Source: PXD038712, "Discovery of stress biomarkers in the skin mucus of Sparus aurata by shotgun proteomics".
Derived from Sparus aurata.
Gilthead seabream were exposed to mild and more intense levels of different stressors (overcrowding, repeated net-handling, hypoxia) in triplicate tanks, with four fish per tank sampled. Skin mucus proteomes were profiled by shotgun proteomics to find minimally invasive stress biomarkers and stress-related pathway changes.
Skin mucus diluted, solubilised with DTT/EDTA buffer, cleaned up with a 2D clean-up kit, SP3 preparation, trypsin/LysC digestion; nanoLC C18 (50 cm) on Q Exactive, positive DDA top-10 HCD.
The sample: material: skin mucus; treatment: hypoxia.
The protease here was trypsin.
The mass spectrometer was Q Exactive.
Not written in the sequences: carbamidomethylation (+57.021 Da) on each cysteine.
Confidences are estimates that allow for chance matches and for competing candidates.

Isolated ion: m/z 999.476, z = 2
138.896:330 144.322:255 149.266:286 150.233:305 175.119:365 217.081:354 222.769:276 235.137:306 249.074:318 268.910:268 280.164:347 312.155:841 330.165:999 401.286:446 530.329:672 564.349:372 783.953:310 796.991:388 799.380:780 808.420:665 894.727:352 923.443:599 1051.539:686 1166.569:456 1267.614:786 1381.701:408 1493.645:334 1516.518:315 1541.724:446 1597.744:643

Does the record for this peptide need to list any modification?
No, nothing to report.

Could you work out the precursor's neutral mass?
1996.937 Da, found by subtracting 1.00728 from the m/z and multiplying the difference by 2.

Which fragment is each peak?
y1+ at 175.12 | b2+ at 217.08 | b3-H2O+ at 312.16 | b3+ at 330.17 | y3+ at 401.29 | y4+ at 530.33 | y13++ at 799.38 | y6+ at 808.42 | y7+ at 923.44 | y8+ at 1051.54 | y9+ at 1166.57 | y10+ at 1267.61 | y13+ at 1597.74

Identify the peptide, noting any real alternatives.
DTLAGCLTDKDYDELLR, 99%